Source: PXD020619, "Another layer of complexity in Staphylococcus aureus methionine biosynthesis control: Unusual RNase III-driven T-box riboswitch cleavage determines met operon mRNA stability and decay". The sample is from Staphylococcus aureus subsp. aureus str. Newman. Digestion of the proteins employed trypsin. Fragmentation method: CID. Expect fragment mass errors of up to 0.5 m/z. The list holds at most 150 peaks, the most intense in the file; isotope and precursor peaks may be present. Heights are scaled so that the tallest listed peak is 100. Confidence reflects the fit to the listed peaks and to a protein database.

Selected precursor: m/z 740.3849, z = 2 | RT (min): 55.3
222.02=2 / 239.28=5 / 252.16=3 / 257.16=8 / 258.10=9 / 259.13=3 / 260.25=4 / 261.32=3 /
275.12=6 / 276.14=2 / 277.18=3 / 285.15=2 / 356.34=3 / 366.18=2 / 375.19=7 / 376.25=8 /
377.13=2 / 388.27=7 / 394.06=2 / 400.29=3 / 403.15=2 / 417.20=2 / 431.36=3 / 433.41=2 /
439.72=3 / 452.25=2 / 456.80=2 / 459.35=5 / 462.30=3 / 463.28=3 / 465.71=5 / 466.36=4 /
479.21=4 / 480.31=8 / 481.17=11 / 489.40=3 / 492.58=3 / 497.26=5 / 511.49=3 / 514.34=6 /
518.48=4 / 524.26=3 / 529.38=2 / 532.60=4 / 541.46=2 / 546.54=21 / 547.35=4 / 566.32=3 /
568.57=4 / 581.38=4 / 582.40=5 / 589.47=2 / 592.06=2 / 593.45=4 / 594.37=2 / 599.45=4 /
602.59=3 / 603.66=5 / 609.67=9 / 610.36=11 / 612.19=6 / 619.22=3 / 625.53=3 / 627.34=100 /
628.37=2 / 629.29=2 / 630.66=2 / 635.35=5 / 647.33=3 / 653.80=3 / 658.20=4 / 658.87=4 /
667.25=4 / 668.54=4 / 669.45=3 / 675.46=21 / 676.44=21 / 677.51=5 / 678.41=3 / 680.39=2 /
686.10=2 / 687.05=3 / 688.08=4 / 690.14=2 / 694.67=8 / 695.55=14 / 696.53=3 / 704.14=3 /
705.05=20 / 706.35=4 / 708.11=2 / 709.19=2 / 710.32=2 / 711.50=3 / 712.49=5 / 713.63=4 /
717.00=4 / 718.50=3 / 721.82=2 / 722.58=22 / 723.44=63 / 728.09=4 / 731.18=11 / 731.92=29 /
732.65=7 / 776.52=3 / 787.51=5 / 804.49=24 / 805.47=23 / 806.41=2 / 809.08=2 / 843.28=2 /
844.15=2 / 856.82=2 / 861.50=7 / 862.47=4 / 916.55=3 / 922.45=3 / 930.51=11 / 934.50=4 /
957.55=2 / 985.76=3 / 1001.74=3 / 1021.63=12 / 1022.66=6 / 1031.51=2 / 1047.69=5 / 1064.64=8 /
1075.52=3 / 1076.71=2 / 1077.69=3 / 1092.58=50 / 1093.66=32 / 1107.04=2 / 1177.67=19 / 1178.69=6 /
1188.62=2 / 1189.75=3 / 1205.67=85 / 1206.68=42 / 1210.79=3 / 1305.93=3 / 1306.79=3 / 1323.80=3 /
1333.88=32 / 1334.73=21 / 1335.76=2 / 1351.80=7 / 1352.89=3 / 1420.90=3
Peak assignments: b(2)-H2O+ (252.16); y(3)+ (388.27); b(3)+ (433.41); y(4)+ (459.35); a(4)+ (518.48); b(4)-NH3+ (529.38); b(4)+ (546.54); b(4)+ iso1 (547.35); b(5)+ (675.46); y(6)+ (676.44); y(6)+ iso1 (677.51); b(6)+ (804.49); y(7)+ (805.47); y(7)+ iso1 (806.41); b(7)+ (861.50); b(7)+ iso1 (862.47); y(8)-H2O+ (916.55); y(8)+ (934.50); b(8)+ (1021.63); b(8)+ iso1 (1022.66); y(9)+ (1047.69); a(9)+ (1064.64); b(9)-NH3+ (1075.52); b(9)-NH3+ iso1 (1076.71); b(9)+ (1092.58); b(9)+ iso1 (1093.66); a(10)+ (1177.67); b(10)-NH3+ (1188.62); b(10)+ (1205.67); b(10)+ iso1 (1206.68); y(11)+ (1323.80); b(11)+ (1333.88); b(11)+ iso1 (1334.73)
Peptide call: RLYIEEGC[+57.0215]AIQK
Estimated probability: 0.99
Molecular formula: C64H106N18O20S
Monoisotopic mass: 1478.7551 Da
Matched intensity: 42%
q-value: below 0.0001
Protein match: Succinate--CoA ligase [ADP-forming] subunit beta (sucC, A6QGE5)
Residues: 95-106
Protein's organism: Staphylococcus aureus
Residues the ladder does not order: L2-Y3